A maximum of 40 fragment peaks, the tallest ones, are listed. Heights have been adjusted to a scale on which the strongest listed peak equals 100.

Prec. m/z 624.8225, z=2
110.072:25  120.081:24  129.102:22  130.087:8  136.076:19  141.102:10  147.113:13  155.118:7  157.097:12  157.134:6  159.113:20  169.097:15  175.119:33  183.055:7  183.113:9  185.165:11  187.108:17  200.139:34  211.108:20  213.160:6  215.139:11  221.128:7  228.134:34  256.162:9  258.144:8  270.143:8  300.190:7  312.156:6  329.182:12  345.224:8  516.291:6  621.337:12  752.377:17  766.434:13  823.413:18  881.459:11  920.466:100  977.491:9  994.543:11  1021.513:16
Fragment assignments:
175.119 → y1 +R
345.224 → y3 +AV
621.337 → y5 +FE
752.377 → y6 +M
823.413 → y7 +A
920.466 → y8 +P
1021.513 → y9 +T
228.134 → b2 +NL
329.182 → b3 +T
211.108 → b2-NH3
312.156 → b3-NH3
200.139 → a2
141.102 → int PA-CO
169.097 → int PA
215.139 → int LT
270.143 → int TPA
120.081 → immonium F
Suggested sequence: NLTPAMFEAVR
Est. probability: 99%
Mods: none
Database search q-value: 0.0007

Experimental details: Species listed for the study: Spodoptera frugiperda and Trichoplusia ni. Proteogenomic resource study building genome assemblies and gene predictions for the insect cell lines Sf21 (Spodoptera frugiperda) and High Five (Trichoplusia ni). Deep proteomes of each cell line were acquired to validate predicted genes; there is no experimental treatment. Sample conditions: strain: Sf21; material: cells; extract: tryptic peptides, high pH reversed-phase prefractionated; method: MaxQuant Andromeda peak list, HCD FTMS. The proteins were cleaved with trypsin. Where isotope peaks gave a fragment's charge, it was converted to its singly charged m/z.